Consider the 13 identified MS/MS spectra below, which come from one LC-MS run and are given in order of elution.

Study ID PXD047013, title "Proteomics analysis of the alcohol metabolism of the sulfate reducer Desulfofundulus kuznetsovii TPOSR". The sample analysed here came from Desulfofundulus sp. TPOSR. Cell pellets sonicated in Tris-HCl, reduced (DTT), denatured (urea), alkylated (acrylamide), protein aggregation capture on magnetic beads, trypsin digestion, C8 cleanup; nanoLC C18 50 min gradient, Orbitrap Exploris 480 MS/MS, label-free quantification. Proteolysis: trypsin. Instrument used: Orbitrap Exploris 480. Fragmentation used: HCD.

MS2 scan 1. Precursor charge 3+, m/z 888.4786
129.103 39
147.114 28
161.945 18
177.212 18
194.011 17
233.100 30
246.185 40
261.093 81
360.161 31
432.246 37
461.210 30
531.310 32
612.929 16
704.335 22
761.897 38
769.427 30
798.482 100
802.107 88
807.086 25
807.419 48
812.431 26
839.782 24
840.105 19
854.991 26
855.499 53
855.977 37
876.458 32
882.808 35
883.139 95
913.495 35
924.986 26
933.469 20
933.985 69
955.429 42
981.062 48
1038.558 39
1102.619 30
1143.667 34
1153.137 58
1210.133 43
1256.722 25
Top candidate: MEVTKDNHPVEKLTKDPAVVGEVK (confidence 90%)
Elemental formula: C116H195N31O38S | Matched intensity: 49%
Peak labels: {"y8": 798.482, "prec-NH3^3+ isotope": 883.139, "b2": 261.093, "y16^2+ isotope": 855.499, "b8": 955.429, "y2": 246.185, "y1-H2O": 129.103, "y4": 432.246, "y9": 913.495, "prec-NH3^3+": 882.808, "y5": 531.310, "b3": 360.161, "a2": 233.100, "b4": 461.210, "y1": 147.114, "y16^2+": 854.991, "b6": 704.335, "b16^2+": 933.469}

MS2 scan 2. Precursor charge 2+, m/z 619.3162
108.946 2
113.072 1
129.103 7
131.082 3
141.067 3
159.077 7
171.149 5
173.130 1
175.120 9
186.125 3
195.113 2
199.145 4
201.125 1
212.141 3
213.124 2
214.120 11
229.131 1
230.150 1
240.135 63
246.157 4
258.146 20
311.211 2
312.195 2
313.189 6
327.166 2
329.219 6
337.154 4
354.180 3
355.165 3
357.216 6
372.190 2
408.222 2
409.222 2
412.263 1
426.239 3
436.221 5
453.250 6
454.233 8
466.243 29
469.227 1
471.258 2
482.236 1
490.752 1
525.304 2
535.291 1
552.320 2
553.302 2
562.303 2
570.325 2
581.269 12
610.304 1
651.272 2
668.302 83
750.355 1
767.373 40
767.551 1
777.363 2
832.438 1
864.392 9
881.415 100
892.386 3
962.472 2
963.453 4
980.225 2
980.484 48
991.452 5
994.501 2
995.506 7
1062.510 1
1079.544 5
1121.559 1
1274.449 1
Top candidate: GTVVNVSDGYAR (confidence 99%)
Elemental formula: C52H84N16O19 | Matched intensity: 86%
Peak labels: {"y8": 881.415, "y6": 668.302, "b3-H2O": 240.135, "y9": 980.484, "y7": 767.373, "y4": 466.243, "b3": 258.146, "y5": 581.269, "internal VN": 214.120, "y8-NH3": 864.392, "y1": 175.120, "b5-NH3": 454.233, "b2": 159.077, "internal VVN": 313.189, "b4": 357.216, "a4": 329.219, "b5-H2O": 453.250, "internal VV-CO": 171.149, "y10": 1079.544, "y9-NH3": 963.453, "internal VV": 199.145, "y2": 246.157, "internal VN-CO": 186.125, "a2": 131.082, "b2-H2O": 141.067, "b5": 471.258, "y3": 409.222, "b6": 570.325, "b6-NH3": 553.302, "y9-H2O": 962.472, "b6-H2O": 552.320, "y6-NH3": 651.272, "a3": 230.150, "internal TV-CO": 173.130, "y9-NH3^2+": 482.236, "internal TV": 201.125, "y2-NH3": 229.131, "prec-H2O^2+": 610.304}

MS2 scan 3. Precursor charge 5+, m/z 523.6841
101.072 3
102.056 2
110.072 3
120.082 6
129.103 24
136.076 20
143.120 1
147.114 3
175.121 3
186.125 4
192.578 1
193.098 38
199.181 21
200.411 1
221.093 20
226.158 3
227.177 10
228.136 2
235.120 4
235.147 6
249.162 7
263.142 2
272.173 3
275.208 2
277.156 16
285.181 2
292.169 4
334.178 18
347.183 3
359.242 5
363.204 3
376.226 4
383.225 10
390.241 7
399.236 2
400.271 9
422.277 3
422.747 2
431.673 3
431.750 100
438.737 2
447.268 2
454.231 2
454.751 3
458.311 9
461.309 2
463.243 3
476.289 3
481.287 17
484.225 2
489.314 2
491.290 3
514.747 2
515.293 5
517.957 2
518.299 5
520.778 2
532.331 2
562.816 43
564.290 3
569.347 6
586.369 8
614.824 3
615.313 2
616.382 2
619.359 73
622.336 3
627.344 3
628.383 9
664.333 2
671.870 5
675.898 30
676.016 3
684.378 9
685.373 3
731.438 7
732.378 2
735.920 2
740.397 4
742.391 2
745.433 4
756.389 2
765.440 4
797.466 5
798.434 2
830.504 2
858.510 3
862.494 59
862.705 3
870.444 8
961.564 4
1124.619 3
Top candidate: LLYKAPEDGKTAVTSDQIDFFKK (confidence 99%)
Elemental formula: C120H188N28O37 | Matched intensity: 21%
Peak labels: {"y1-H2O": 129.103, "a2": 199.181, "imm. Y": 136.076, "y5-NH3^2+": 334.178, "b2": 227.177, "y5": 684.378, "b3": 390.241, "y4": 569.347, "imm. F": 120.082, "y6": 797.466, "imm. Q": 101.072, "b13-NH3^2+": 685.373, "y18^3+": 676.016, "y10^2+": 614.824, "y7-NH3^2+": 454.751, "y9^2+": 564.290, "y3": 422.277, "y1": 147.114, "b7-NH3": 798.434, "imm. E": 102.056, "y2": 275.208, "y4^2+": 285.181, "y20^3+": 742.391, "y8^2+": 520.778, "y6^2+": 399.236}
Probably co-isolated: GYILYVPHIDKPR (3+), giving y1 175.121, b2 221.093, y2 272.173, y3 400.271, y5 628.383, y6 765.440, y7 862.494, y8 961.564

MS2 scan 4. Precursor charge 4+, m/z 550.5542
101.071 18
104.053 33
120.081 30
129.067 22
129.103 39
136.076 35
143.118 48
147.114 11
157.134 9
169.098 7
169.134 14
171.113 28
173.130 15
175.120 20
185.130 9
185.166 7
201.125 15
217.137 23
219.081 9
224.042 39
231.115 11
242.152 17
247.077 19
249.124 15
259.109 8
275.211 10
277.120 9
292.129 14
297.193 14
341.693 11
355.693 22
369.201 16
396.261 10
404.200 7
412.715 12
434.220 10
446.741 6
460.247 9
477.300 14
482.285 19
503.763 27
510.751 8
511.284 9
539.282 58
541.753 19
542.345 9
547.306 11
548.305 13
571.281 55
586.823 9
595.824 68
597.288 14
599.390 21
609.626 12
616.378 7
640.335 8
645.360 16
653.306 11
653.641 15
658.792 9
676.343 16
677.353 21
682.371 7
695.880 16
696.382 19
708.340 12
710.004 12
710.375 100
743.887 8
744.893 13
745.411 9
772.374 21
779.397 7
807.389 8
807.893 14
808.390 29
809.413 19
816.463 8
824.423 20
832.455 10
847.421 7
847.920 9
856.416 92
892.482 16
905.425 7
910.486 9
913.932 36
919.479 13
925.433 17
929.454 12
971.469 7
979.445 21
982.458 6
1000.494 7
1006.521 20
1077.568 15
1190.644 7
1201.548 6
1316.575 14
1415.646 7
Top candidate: IAM(ox)HAGIVTVLASSSEKDVVR (confidence 99%)
Elemental formula: C94H163N27O31S | Matched intensity: 31%
Peak labels: {"b7": 710.375, "y11^2+": 595.824, "y10^2+": 539.282, "imm. M": 104.053, "y9^2+": 503.763, "b7^2+": 355.693, "y1": 175.120, "y9": 1006.521, "y13^2+ isotope": 696.382, "internal AGI": 242.152, "y12^2+": 645.360, "y13^2+": 695.880, "b9-H2O": 892.482, "y10": 1077.568, "b6": 597.288, "y8": 919.479, "y7": 832.455, "a2": 157.134, "b9": 910.486, "y8^2+": 460.247, "b2": 185.130, "y11-H2O^2+": 586.823, "y5": 616.378, "y11": 1190.644, "a7": 682.371, "b9-H2O^2+": 446.741}

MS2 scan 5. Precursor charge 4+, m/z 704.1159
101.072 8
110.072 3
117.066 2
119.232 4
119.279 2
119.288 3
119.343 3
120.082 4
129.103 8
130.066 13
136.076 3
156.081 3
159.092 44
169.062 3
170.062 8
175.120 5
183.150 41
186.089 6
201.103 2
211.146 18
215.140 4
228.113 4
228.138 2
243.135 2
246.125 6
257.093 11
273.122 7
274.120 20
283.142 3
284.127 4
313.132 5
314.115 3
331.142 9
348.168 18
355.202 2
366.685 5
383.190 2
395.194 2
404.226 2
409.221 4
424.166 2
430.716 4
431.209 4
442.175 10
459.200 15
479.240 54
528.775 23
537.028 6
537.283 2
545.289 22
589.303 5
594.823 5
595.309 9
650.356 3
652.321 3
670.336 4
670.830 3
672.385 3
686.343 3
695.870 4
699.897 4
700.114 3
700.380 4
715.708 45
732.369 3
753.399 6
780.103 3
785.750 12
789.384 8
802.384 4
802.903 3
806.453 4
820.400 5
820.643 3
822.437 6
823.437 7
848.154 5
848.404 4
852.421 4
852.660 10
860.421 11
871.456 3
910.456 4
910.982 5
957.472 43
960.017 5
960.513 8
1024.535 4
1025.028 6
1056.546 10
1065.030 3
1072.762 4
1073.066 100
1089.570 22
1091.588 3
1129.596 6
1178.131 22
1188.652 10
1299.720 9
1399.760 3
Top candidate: WSGQPLPEVQRPVPADVPAGHWAYR (confidence 99%)
Elemental formula: C130H189N37O34 | Matched intensity: 67%
Peak labels: {"y19^2+": 1073.066, "y8^2+": 479.240, "y19^3+": 715.708, "imm. W": 159.092, "y8": 957.472, "internal PL-CO": 183.150, "y9^2+": 528.775, "y21^2+": 1178.131, "b2": 274.120, "internal PL": 211.146, "b4": 459.200, "y21^3+": 785.750, "y7": 860.421, "b4-NH3": 442.175, "y9": 1056.546, "b3": 331.142, "y4": 595.309, "y17^2+ isotope": 960.513, "imm. Q": 101.072, "y6": 789.384, "internal SGQ": 273.122, "a2": 246.125, "internal GQ": 186.089, "y20^3+": 753.399, "y20^2+": 1129.596, "y18^2+ isotope": 1025.028, "b3-H2O": 313.132, "y1": 175.120, "y5^2+": 366.685, "y17^2+": 960.017, "y12^2+": 670.336, "internal PAD": 284.127, "a4": 431.209, "y18^2+": 1024.535, "y3": 409.221, "y7^2+": 430.716, "internal GQP": 283.142, "y5": 732.369, "imm. Y": 136.076, "b6-NH3": 652.321, "imm. H": 110.072, "y6^2+": 395.194}

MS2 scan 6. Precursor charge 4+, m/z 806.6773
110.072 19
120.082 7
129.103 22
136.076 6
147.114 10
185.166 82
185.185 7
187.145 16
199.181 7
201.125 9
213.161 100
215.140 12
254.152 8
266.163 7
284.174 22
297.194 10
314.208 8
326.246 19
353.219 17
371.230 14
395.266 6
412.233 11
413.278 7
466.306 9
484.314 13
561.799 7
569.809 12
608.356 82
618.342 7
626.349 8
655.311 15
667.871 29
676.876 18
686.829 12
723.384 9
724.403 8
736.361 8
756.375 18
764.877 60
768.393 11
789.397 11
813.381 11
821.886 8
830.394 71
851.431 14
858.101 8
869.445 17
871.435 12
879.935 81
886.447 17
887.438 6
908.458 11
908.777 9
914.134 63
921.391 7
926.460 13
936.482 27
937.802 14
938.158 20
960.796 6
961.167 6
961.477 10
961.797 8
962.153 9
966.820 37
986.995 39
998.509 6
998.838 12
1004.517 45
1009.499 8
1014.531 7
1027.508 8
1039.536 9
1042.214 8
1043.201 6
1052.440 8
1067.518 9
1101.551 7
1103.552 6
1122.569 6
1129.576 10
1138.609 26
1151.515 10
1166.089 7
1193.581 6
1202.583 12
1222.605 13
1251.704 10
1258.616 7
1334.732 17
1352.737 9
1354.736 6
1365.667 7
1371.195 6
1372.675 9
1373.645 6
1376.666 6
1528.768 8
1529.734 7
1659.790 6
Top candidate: VLISAPAKNEDITIVMGVNEDKYDPAQHR (confidence 90%)
Elemental formula: C140H227N39O46S | Matched intensity: 61%
Peak labels: {"b2": 213.161, "a2": 185.166, "y15^2+": 879.935, "y14^2+": 830.394, "y24^3+": 914.134, "y13^2+": 764.877, "y27^3+": 1004.517, "y17^2+": 986.995, "y26^3+": 966.820, "b13-H2O^2+": 667.871, "y16^2+": 936.482, "b11": 1138.609, "imm. H": 110.072, "b3": 326.246, "b13^2+": 676.876, "b13-H2O": 1334.732, "internal IT-CO": 187.145, "internal PAKNED": 655.311, "y25^3+": 937.802, "b5": 484.314, "y21^2+": 1222.605, "y11^2+": 686.829, "b11^2+": 569.809, "internal IT": 215.140, "internal PAK": 297.194, "b12": 1251.704, "internal IS": 201.125, "b13": 1352.737, "b5-H2O": 466.306, "b20-NH3^2+": 1039.536, "y12^2+": 736.361, "y22^3+": 858.101, "b14-H2O^2+": 724.403, "y14-NH3^2+": 821.886, "internal LIS": 314.208, "b12^2+": 626.349, "y28^3+": 1042.214, "y8": 1014.531, "b4": 413.278, "y14": 1659.790, "imm. Y": 136.076, "b4-H2O": 395.266}

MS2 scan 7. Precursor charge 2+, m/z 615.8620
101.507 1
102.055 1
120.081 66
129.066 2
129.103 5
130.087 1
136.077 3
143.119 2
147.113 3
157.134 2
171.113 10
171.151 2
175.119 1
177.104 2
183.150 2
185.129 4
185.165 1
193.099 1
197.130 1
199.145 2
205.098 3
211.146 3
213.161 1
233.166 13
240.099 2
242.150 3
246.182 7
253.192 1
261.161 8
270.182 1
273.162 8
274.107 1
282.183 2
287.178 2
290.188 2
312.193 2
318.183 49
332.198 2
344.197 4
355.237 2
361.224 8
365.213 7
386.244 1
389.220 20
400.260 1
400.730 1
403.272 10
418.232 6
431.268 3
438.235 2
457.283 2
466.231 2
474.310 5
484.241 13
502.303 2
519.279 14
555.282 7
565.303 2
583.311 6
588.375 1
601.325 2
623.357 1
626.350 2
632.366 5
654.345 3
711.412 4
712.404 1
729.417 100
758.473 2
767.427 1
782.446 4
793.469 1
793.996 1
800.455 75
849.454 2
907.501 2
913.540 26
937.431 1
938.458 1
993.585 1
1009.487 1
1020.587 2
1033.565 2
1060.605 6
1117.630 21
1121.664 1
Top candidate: IGFIAPLTGDVK (confidence 99%)
Elemental formula: C58H95N13O16 | Matched intensity: 84%
Peak labels: {"y7": 729.417, "y8": 800.455, "imm. F": 120.081, "b3": 318.183, "y9": 913.540, "y11": 1117.630, "internal GFIA": 389.220, "y5": 519.279, "internal FI-CO": 233.166, "internal PLTGD": 484.241, "a4": 403.272, "b2": 171.113, "internal FI": 261.161, "y7^2+": 365.213, "y2": 246.182, "y10": 1060.605, "internal PLTGDV": 583.311, "y4": 418.232, "a5": 474.310, "y6": 632.366, "y1-H2O": 129.103, "y7-H2O": 711.412, "internal IA": 185.129, "y8-H2O": 782.446, "internal PL": 211.146, "y1": 147.113, "internal GF": 205.098, "b4": 431.268, "a2": 143.119, "internal IAP": 282.183, "internal IA-CO": 157.134, "internal FIA": 332.198, "internal PL-CO": 183.150, "a3": 290.188, "internal GF-CO": 177.104, "b5": 502.303, "internal PLT": 312.193, "y8^2+": 400.730, "internal TGD": 274.107, "y1-NH3": 130.087}

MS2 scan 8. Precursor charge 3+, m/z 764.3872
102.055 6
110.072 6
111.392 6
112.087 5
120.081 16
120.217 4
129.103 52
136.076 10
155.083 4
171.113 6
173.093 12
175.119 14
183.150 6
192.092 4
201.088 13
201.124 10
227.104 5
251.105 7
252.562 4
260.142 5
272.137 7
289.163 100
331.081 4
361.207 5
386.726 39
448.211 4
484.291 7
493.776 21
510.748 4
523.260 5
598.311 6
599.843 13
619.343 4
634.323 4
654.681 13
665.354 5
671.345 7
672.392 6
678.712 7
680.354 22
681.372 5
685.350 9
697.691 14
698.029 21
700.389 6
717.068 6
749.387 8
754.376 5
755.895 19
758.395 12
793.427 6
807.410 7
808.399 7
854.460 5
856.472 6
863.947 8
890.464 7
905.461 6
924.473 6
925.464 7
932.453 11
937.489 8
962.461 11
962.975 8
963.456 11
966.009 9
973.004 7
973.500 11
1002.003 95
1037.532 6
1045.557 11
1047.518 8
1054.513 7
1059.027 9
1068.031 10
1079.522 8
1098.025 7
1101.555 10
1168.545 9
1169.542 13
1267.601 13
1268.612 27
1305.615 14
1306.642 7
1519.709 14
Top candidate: AEEAFIRDFPEVDVLRDNR (confidence 90%)
Elemental formula: C100H155N29O33 | Matched intensity: 55%
Peak labels: {"y2": 289.163, "b17^2+": 1002.003, "y6^2+": 386.726, "y11^2+": 680.354, "y17^3+ isotope": 698.029, "y8^2+": 493.776, "imm. F": 120.081, "y17^3+": 697.691, "y1": 175.119, "b11": 1305.615, "b13": 1519.709, "b2": 201.088, "y16^3+": 654.681, "prec-H2O^3+": 758.395, "a2": 173.093, "y16-NH3^2+ isotope": 973.500, "b8": 932.453, "y18-H2O^2+": 1101.555, "b18^2+": 1059.027, "y15-NH3^2+": 937.489, "y14-NH3^2+": 863.947, "b9": 1079.522, "y2-NH3": 272.137, "y13-NH3^2+": 807.410, "y16-NH3^2+": 973.004, "internal DVLR": 484.291, "y11-H2O^2+": 671.345, "imm. E": 102.055, "y17-NH3^2+": 1037.532, "y10-NH3^2+": 598.311, "imm. R-NH3": 112.087, "internal PE": 227.104}

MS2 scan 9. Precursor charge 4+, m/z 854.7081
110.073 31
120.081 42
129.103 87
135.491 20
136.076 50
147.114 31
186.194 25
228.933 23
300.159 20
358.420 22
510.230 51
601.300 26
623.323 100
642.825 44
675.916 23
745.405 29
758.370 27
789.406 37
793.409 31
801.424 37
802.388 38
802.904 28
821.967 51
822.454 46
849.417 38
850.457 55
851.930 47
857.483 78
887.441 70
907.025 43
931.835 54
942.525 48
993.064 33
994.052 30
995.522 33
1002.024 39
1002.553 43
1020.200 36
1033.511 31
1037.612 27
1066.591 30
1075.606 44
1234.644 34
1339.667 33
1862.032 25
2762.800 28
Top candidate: VDSAHLPTKYGDFTAVAYESLLDGKGHLALVK (confidence 90%)
Elemental formula: C156H243N39O47 | Matched intensity: 60%
Peak labels: {"b6": 623.323, "y1-H2O": 129.103, "y16^2+": 857.483, "b17^2+": 887.441, "prec-NH3^4+": 850.457, "y26^3+": 931.835, "b5": 510.230, "y15^2+": 821.967, "imm. Y": 136.076, "y18^2+": 942.525, "b16^2+": 851.930, "b12^2+": 642.825, "y17^2+": 907.025, "imm. F": 120.081, "b15^2+": 802.388, "y19^2+": 993.064, "y1": 147.114, "b19^2+": 1033.511, "imm. H": 110.073, "y20^2+": 1066.591, "y10": 1037.612, "b14-NH3^2+": 758.370, "y13^2+": 675.916}

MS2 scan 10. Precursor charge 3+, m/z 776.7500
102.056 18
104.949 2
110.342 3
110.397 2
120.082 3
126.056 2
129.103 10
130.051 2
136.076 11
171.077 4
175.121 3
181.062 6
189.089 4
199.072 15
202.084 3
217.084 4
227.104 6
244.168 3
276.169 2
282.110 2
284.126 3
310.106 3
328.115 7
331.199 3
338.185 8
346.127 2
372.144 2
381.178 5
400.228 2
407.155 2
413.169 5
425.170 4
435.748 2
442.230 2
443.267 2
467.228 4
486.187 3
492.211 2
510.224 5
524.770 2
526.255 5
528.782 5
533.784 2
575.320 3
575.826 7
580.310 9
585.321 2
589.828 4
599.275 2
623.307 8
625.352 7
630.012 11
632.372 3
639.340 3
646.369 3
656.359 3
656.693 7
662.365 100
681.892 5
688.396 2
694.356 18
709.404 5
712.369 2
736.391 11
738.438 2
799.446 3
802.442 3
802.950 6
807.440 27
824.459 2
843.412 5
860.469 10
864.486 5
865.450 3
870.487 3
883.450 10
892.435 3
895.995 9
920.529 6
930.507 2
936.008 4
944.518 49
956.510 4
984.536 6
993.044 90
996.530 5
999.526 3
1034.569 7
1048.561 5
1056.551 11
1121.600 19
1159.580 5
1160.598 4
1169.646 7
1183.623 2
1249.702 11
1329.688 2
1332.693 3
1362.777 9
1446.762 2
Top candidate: LRPVDFAAEGLYLC(pam)GLAHSPK (confidence 90%)
Elemental formula: C106H166N28O29S | Matched intensity: 18%
Peak labels: {"imm. E": 102.056, "b10": 1056.551, "imm. Y": 136.076, "y1-H2O": 129.103, "y8": 883.450, "y10^2+": 580.310, "b11": 1169.646, "b10^2+": 528.782, "y9": 996.530, "y7": 709.404, "y10": 1159.580, "b3-H2O^2+": 175.121, "b12": 1332.693, "y12-H2O^2+": 656.359, "y8-H2O": 865.450, "b8": 870.487, "imm. F": 120.082, "y2": 244.168, "b7": 799.446, "y3": 331.199, "b9": 999.526, "b7^2+": 400.228, "b8^2+": 435.748, "y12": 1329.688, "y8^2+": 442.230, "b11^2+": 585.321}
Probably co-isolated: ESEPPADEIIKSNILNLEYR (3+), giving b2 217.084, y2 338.185, b3 346.127, y3 467.228, y5 694.356, y6 807.440, y7 920.529, y8 1034.569, y9 1121.600, y10 1249.702, y11 1362.777

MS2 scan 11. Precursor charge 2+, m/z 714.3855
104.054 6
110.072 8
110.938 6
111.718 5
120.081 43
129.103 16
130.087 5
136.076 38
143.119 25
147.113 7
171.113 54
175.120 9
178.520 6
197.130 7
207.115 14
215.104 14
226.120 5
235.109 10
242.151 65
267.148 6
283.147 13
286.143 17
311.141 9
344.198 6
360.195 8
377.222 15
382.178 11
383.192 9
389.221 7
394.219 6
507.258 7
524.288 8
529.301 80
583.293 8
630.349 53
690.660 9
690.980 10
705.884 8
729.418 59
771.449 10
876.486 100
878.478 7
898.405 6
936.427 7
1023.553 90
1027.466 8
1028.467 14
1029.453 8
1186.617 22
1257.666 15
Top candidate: GLAYFFVTPEGVK (confidence 99%)
Elemental formula: C70H102N14O18 | Matched intensity: 77%
Peak labels: {"y8": 876.486, "y9": 1023.553, "y5": 529.301, "b3": 242.151, "y7": 729.418, "b2": 171.113, "y6": 630.349, "imm. F": 120.081, "imm. Y": 136.076, "a2": 143.119, "y10": 1186.617, "internal EGV": 286.143, "y1-H2O": 129.103, "y11": 1257.666, "internal AY-CO": 207.115, "internal YF-CO": 283.147, "internal AYF": 382.178, "internal AY": 235.109, "internal YF": 311.141, "internal PEGV": 383.192, "y1": 147.113, "y1-NH3": 130.087}

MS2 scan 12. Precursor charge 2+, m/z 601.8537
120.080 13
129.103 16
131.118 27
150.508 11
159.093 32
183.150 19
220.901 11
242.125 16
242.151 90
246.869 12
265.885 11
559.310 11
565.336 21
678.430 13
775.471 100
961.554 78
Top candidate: IQWPIFGTLK (confidence 90%)
Elemental formula: C60H91N13O13 | Matched intensity: 75%
Peak labels: {"y7": 775.471, "b2": 242.151, "y8": 961.554, "imm. W": 159.093, "y5": 565.336, "y1-H2O": 129.103, "y6": 678.430, "imm. F": 120.080}

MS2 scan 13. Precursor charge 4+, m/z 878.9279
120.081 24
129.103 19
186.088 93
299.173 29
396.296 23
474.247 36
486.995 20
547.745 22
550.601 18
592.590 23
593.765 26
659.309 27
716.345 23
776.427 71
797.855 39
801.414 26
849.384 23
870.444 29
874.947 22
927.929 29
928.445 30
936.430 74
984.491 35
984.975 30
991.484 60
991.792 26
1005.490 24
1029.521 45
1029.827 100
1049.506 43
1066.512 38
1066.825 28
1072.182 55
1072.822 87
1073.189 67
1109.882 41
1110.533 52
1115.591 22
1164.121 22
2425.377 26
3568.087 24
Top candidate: ANLQDSFARVENAELFLYNMHISPYDQGNR (confidence 90%)
Elemental formula: C154H230N44O49S | Matched intensity: 35%
Peak labels: {"b2": 186.088, "y8": 936.430, "y27^3+": 1072.182, "y9": 1049.506, "y28^3+": 1109.882, "y13^2+": 797.855, "y4": 474.247, "y16^2+": 984.491, "y15^2+": 927.929, "b3": 299.173, "y11^2+": 659.309, "imm. F": 120.081, "y7": 849.384}